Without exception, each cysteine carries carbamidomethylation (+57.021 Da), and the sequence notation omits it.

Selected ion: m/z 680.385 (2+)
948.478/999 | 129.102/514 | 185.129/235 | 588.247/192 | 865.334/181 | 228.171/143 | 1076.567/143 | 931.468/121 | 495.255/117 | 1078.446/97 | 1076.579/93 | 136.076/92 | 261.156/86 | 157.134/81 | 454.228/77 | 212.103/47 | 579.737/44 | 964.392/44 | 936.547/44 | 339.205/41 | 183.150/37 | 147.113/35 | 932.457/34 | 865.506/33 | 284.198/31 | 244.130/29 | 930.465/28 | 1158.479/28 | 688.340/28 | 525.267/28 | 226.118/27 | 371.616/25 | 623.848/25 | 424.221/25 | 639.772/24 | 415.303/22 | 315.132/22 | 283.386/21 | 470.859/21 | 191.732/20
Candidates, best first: {"LAVKPLQDAYNK": "high, 99%"}
Mods: none
Precursor neutral mass: 1358.755 Da
Identified fragments: [(129.102, "y1-H2O"), (136.076, "Imm-Y"), (147.113, "y1"), (157.134, "a2"), (185.129, "b2"), (228.171, "internal-VK"), (244.130, "y2-NH3"), (261.156, "y2"), (284.198, "b3"), (315.132, "internal-QDA"), (339.205, "internal-PLQ"), (424.221, "y3"), (454.228, "internal-PLQD"), (495.255, "y4"), (525.267, "internal-PLQDA"), (623.848, "y11²⁺"), (865.506, "b8"), (930.465, "y8-H2O"), (931.468, "y8-NH3"), (936.547, "b9"), (948.478, "y8"), (1076.579, "y9")]

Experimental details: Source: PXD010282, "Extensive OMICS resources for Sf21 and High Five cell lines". Species listed for the study: Spodoptera frugiperda and Trichoplusia ni. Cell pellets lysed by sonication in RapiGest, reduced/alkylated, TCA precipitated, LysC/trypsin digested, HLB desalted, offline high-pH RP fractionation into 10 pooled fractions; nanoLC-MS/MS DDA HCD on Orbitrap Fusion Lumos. Experimental condition: strain: High Five; material: cells; extract: tryptic peptides, high pH reversed-phase prefractionated; method: MaxQuant Andromeda peak list, HCD FTMS. Digested with trypsin. Fragment peaks have been charge-reduced to 1+ wherever their charge could be determined.